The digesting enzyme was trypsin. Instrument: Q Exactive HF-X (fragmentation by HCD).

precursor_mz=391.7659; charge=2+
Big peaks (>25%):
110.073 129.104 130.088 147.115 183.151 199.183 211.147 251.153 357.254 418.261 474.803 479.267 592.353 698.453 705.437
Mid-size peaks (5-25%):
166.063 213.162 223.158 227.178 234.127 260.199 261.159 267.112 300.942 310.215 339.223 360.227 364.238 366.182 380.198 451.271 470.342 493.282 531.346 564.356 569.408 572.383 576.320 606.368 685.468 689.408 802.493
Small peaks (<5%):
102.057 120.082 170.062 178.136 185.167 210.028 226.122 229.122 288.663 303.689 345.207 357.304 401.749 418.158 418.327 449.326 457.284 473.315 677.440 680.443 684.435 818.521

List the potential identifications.
PIVIVNK
Chance of being right: 99%

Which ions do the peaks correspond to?
  129.104 y1-H2O
  130.088 y1-NH3
  147.115 y1
  183.151 a2
  211.147 b2
  261.159 y2
  310.215 b3
  360.227 y3
  473.315 y4
  572.383 y5
  685.468 y6

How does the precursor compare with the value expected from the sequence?
Calc. m/z 391.7604, error +14.1 ppm.

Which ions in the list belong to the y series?
y1, y2, y3, y4, y5 and y6.

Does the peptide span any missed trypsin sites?
No, none.